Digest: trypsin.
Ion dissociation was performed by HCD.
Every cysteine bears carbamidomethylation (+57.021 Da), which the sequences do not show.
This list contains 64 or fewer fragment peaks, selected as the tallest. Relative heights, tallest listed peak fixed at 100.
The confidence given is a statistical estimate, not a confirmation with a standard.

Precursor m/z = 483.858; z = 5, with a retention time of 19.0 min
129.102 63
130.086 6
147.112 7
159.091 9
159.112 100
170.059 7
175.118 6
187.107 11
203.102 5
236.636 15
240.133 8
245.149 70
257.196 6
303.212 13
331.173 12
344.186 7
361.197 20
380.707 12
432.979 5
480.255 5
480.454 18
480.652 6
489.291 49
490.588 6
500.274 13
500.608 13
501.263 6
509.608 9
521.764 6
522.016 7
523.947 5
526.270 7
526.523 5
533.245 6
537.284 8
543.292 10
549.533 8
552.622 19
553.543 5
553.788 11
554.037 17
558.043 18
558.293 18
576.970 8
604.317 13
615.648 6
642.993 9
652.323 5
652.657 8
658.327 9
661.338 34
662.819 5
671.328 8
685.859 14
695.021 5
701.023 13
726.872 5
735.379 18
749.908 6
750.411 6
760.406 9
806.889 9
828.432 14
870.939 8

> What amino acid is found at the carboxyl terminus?
Lysine, symbol K.

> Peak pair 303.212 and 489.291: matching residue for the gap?
The difference is 186.079, which corresponds to tryptophan (W), residue mass 186.079.

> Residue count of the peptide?
The peptide has 20 residues.

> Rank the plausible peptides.
#1 SVKKEDTEKERPVEVGDWRK 0.99

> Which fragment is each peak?
y1-H2O (129.10); y1-NH3 (130.09); y1 (147.11); imm W (159.09); a2 (159.11); b2 (187.11); y3-NH3++ (236.64); y3++ (245.15); int(KK) (257.20); y2 (303.21); y5++ (331.17); b6++ (344.19); y6++ (380.71); precursor-H2O^5 (480.26); precursor-NH3^5 (480.45); precursor-NH3^5 isotope (480.65); y3 (489.29); y12+++ (500.27); y12+++ isotope (500.61); int(KKED) (501.26); b13+++ (509.61); y9++ (543.29); b14+++ (552.62); y14+++ (576.97); y4 (604.32); b17+++ (642.99); y16+++ (658.33); y5 (661.34); y11++ (685.86); y17+++ (701.02); y12++ (749.91); y12++ isotope (750.41); y6 (760.41); b14++ (828.43)

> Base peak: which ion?
What appears at m/z 159.112 is a2, namely the first 2 residues (SV), charge 1+, minus CO.

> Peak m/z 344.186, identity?
The ion observed at m/z 344.186 is b6++. It represents the first 6 residues (SVKKED), charge 2+.

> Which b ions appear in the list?
b2, b6, b13, b14 and b17.